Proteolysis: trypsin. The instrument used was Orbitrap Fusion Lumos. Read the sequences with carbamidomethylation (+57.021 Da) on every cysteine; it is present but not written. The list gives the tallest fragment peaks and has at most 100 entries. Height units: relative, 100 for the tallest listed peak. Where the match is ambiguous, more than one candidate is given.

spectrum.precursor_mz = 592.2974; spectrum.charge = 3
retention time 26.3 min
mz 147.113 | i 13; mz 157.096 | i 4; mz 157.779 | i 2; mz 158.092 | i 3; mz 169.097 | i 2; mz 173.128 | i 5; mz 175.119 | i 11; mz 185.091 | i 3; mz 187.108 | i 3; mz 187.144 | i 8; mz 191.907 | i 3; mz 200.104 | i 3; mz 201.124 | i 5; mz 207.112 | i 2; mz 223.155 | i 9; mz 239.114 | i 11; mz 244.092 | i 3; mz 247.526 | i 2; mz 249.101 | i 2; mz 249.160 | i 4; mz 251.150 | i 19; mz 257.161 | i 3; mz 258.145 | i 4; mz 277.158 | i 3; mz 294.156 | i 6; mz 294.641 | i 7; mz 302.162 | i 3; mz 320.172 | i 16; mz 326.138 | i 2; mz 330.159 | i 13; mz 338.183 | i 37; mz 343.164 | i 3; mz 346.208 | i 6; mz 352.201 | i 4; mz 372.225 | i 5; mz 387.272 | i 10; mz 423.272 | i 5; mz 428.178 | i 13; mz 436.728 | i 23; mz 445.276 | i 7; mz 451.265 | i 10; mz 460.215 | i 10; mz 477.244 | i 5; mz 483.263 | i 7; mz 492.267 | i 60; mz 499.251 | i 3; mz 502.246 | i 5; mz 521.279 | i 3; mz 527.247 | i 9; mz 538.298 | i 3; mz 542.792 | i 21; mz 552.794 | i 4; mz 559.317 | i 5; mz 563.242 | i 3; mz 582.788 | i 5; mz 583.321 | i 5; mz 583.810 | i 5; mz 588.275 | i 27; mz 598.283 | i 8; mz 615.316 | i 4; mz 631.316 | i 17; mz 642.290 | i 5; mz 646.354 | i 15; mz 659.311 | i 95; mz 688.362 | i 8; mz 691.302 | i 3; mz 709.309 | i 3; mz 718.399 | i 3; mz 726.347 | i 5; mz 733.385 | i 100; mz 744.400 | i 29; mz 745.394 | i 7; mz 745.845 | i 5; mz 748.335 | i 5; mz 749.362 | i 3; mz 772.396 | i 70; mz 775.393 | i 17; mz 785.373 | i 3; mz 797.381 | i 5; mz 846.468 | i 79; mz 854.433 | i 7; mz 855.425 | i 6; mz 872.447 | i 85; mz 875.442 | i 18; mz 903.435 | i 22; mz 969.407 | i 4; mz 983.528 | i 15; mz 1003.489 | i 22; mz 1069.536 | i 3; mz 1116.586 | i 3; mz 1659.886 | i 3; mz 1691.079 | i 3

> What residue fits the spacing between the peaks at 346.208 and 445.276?
The spacing of 99.068 matches valine (V), whose residue mass is 99.068.

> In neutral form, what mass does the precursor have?
1773.870 Da. Working: subtract the proton mass 1.00728 from the m/z, then multiply by 3.

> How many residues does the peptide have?
Number of residues: 16.

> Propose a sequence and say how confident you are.
- RSSEQAIMPSNEVAQK	99%

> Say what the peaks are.
659.311 b6
872.447 y8
772.396 b7
744.400 a7
588.275 b5
436.728 y8++
903.435 b8
1003.489 y9
875.442 a8
631.316 a6
775.393 y7
428.178 PSNE internal
147.113 y1
330.159 b6++
460.215 b4
527.247 PSNEV internal
688.362 y6
598.283 PSNEVA internal
294.641 b5++
445.276 y4
854.433 y8-H2O
855.425 y8-NH3
346.208 y3
502.246 y9++
642.290 b6-NH3
258.145 y2-NH3
343.164 NEV internal
257.161 y2-H2O

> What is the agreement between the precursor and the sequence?
Error +1.4 ppm vs. calculated m/z 592.2966.

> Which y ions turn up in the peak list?
y1, y3, y4, y6, y7, y8 and y9.

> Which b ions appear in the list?
b4, b5, b6, b7 and b8.

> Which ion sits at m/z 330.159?
The ion at m/z 330.159 is b6++, corresponding to the first 6 residues (RSSEQA), charge 2+.